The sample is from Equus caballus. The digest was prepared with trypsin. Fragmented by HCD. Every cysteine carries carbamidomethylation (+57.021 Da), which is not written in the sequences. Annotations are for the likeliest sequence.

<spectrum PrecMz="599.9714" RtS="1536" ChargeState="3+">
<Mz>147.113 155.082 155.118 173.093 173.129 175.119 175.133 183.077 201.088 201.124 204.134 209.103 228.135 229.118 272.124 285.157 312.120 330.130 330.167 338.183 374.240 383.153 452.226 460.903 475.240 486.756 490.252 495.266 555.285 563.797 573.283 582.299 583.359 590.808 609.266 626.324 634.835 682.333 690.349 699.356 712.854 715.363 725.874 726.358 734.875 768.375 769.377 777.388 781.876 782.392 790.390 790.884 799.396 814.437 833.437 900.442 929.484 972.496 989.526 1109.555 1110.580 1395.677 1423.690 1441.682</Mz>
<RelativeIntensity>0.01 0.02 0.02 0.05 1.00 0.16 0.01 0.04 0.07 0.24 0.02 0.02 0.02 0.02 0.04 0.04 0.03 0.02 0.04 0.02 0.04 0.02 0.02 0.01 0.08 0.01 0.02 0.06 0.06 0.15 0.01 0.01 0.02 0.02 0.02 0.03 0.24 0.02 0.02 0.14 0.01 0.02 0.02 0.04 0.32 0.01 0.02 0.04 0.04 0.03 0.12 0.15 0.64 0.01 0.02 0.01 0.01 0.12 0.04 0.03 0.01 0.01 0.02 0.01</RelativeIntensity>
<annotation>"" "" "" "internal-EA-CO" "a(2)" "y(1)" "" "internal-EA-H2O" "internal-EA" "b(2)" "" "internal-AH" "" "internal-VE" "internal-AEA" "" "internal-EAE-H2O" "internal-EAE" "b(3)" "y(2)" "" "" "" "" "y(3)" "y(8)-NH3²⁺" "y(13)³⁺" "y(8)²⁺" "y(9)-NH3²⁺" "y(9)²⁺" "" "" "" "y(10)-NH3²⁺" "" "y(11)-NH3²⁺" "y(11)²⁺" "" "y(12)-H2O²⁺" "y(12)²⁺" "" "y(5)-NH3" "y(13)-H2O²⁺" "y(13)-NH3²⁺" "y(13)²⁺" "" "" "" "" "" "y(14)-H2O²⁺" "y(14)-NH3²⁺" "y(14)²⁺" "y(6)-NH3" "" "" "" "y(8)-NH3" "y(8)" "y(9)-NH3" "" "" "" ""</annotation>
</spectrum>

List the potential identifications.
{"TVEAEAAHGTVTRHYR": 0.99}